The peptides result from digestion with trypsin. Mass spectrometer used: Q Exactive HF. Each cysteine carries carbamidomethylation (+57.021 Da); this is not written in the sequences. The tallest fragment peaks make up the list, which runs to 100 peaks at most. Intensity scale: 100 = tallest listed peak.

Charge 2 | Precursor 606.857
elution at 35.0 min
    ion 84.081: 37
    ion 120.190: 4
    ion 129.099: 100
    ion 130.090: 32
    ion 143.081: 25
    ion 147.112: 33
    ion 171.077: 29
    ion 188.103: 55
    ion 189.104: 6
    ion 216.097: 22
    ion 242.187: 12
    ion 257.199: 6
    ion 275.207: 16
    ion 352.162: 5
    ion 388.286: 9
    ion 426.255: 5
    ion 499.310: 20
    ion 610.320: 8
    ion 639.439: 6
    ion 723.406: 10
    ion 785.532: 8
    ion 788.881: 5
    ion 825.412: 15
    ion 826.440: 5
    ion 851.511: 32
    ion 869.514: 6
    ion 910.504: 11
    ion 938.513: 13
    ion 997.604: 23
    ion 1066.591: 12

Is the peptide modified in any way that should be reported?
None to report.

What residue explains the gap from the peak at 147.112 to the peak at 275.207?
Measured gap 128.095 versus residue mass 128.095: a match to lysine (K).

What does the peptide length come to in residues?
Residue count: 10.

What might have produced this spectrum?
NTPDRLQLKK, 99%

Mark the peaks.
147.11: y1+
275.21: y2+
388.29: y3+
785.53: y6+
997.60: y8+
499.31: y8++
216.10: b2+
825.41: b7+
938.51: b8+
1066.59: b9+
188.10: a2+
910.50: a8+
723.41: internal PDRLQL
84.08: K-NH3 immonium
189.10: a2+ iso1